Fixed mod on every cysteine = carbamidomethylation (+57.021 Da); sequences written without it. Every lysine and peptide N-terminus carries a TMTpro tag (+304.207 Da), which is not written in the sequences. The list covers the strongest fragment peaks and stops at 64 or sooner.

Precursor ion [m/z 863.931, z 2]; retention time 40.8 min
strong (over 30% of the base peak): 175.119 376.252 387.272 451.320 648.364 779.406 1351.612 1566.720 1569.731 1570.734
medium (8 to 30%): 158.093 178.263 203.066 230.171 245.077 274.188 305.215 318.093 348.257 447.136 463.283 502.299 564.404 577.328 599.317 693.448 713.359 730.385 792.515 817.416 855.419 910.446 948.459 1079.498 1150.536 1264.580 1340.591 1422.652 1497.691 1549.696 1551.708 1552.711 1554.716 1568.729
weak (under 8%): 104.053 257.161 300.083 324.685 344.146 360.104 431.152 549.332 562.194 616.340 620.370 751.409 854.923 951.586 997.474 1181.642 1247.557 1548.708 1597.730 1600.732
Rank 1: ASNAMMSNNDLVR
Match probability: 0.99
Mods: only the fixed ones
Bonds covered: 12 of 12
Measured neutral mass: 1725.847 Da
Stretches of unproven order: none
Fragment ions:
104.053 → immonium M
158.093 → y(1)-NH3
175.119 → y(1)
257.161 → y(2)-NH3
274.188 → y(2)
305.215 → whole tag
348.257 → a(1)
376.252 → b(1)
387.272 → y(3)
431.152 → internal-SNND
463.283 → b(2)
502.299 → y(4)
549.332 → a(3)
577.328 → b(3)
599.317 → y(5)-NH3
616.340 → y(5)
620.370 → a(4)
648.364 → b(4)
713.359 → y(6)-NH3
730.385 → y(6)
751.409 → a(5)
779.406 → b(5)
817.416 → y(7)
854.923 → p-H2O++
855.419 → p-NH3++
910.446 → b(6)
948.459 → y(8)
997.474 → b(7)
1079.498 → y(9)
1150.536 → y(10)
1247.557 → y(11)-NH3
1264.580 → y(11)
1340.591 → b(10)
1351.612 → y(12)

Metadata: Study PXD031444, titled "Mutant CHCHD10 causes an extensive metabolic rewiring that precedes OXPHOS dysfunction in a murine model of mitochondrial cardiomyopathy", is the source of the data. Sample source (organism): Mus musculus. The sample: material: heart. Digestion enzyme: trypsin. Fragmentation: HCD; instrument: Orbitrap Fusion Lumos.